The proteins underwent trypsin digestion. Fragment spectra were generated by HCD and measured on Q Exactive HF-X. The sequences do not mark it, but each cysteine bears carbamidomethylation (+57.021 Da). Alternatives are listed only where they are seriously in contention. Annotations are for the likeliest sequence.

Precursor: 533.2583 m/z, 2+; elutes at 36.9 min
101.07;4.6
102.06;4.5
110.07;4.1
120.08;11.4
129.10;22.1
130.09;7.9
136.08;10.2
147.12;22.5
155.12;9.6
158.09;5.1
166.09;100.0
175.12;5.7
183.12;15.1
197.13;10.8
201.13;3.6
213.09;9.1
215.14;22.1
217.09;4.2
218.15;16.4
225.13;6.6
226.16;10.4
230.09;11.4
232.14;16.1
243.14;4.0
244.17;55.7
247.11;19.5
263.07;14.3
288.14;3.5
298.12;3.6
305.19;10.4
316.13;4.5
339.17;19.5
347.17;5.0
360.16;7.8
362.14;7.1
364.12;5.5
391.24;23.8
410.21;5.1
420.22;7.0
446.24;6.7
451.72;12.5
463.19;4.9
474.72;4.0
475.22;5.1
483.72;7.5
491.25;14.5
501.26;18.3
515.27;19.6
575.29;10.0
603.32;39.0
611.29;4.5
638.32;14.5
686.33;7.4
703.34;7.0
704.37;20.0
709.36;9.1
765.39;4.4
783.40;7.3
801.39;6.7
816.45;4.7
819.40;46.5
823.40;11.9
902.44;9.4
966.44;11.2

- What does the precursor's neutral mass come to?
  The value is 1064.502 Da, the product of (m/z − 1.00728) and 2.

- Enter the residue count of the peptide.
  Number of residues: 9.

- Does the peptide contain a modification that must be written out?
  Yes, record oxidation on M2.

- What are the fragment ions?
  [(147.12, "y1 +K"), (244.17, "y2 +P"), (391.24, "y3 +F"), (603.32, "y5 +PD"), (704.37, "y6 +T"), (819.40, "y7 +D"), (410.21, "y7^2"), (966.44, "y8 +M[+15.9949]"), (483.72, "y8^2"), (247.11, "b2 +VM[+15.9949]"), (362.14, "b3 +D"), (463.19, "b4 +T"), (129.10, "y1-H2O"), (130.09, "y1-NH3"), (226.16, "y2-H2O"), (801.39, "y7-H2O"), (902.44, "y8-CH4SO"), (451.72, "y8-CH4SO^2"), (474.72, "y8-H2O^2"), (183.12, "b2-CH4SO"), (501.26, "precursor-CH4SO^2"), (360.16, "int. PDF"), (364.12, "int. M[+15.9949]DT"), (120.08, "Imm-F")]

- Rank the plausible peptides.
  1. VM[+15.9949]DTPDFPK (99%)

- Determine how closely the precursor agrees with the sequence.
  m/z (calc) = 533.2497; error = +16.1 ppm.

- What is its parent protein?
  NAD(P)-dependent oxidoreductase (BTBSAS_10138, A0A1D2LC33, Brochothrix thermosphacta), residues 113 to 121.

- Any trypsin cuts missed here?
  No site was missed.